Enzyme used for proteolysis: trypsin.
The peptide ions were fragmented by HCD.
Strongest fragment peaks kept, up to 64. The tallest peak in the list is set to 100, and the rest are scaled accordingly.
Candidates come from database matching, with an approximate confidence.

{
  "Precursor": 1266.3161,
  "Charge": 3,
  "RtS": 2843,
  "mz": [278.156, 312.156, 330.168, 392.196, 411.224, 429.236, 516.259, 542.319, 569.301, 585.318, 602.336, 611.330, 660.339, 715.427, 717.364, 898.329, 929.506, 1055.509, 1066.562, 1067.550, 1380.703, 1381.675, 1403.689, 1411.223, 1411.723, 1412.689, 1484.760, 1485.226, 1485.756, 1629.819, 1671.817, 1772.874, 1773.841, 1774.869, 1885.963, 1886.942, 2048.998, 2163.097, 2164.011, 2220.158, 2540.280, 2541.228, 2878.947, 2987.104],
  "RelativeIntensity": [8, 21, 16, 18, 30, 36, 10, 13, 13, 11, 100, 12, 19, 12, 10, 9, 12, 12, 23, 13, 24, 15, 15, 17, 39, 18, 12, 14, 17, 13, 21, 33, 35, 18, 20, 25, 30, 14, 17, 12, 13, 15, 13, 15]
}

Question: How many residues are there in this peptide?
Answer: 33 residues long.

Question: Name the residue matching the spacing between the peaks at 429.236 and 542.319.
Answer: With a residue mass of 113.084, leucine or isoleucine (L/I) matches the gap of 113.083.

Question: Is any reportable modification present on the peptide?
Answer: No reportable modification.

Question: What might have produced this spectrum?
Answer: VIDTLSAEFPALTNYLYLTYQGQEHDVLPLNMK
Chance of being right: 0.99

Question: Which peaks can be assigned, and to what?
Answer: 278.156 (y2), 312.156 (int IDT-18), 330.168 (int IDT), 392.196 (y3), 411.224 (b4-18), 429.236 (b4), 542.319 (b5), 585.318 (y5-17), 602.336 (y5), 611.330 (b6-18), 660.339 (int PALTNY), 715.427 (y6), 929.506 (y8), 1066.562 (y9), 1380.703 (y12), 1411.223 (y24^2+), 1411.723 (y24^2+ isotope), 1484.760 (y25^2+), 1671.817 (y14), 1772.874 (y15), 1885.963 (y16), 2048.998 (y17), 2540.280 (y21)

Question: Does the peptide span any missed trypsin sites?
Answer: No missed cleavages.

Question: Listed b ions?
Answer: b4 and b5.